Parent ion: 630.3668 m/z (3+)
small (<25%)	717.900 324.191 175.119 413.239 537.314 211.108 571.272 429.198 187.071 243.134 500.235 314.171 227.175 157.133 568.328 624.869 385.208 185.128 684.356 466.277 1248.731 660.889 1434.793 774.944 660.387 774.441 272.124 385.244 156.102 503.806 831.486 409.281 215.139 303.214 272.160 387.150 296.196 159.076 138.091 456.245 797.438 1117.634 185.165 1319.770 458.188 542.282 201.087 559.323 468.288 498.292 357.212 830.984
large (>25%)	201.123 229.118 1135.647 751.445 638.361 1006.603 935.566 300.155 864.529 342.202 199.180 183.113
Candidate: EVLIDAIEAALITAYKR
Posterior probability: 0.99
Competing matches: none
Elemental formula: C86H145N21O26; Calculated mass: 1888.0670 Da; Intensity explained: 87%; Backbone bonds with an ion: 15 of 16; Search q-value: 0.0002; Precursor neutral mass: 1888.079 Da; Residues the ladder does not order: E1-V2
Marked peaks: 175.119 y1 | 303.214 y2 | 466.277 y3 | 537.314 y4 | 638.361 y5 | 751.445 y6 | 864.529 y7 | 935.566 y8 | 468.288 y8++ | 1006.603 y9 | 503.806 y9++ | 1135.647 y10 | 568.328 y10++ | 1248.731 y11 | 624.869 y11++ | 1319.770 y12 | 660.387 y12++ | 1434.793 y13 | 717.900 y13++ | 774.441 y14++ | 830.984 y15++ | 229.118 b2 | 342.202 b3 | 1117.634 y10-H2O | 559.323 y10-H2O++ | 211.108 b2-H2O | 324.191 b3-H2O | 201.123 a2 | 157.133 internal-AI-CO | 159.076 internal-DA-CO | 185.128 internal-AI | 187.071 internal-DA | 199.180 internal-LI-CO | 201.087 internal-EA | 215.139 internal-IT | 227.175 internal-LI | 243.134 internal-IE | 272.124 internal-EAA | 300.155 internal-IDA | 314.171 internal-AIE | 385.208 internal-AIEA | 413.239 internal-LIDA | 429.198 internal-DAIE | 660.889 y12++ isotope | 774.944 y14++ isotope | 831.486 y15++ isotope

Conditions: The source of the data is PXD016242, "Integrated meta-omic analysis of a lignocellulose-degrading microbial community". Sample conditions: organism: SEM1b microbial consortium (Ruminiclostridium thermocellum, Coprothermobacter proteolyticus, Methanothermobacter thermautotrophicus and others); material: cells from culture; medium: spruce cellulose medium; time: 23 h. Peptides were generated by digestion with trypsin. Fragmentation: HCD; instrument: Q Exactive.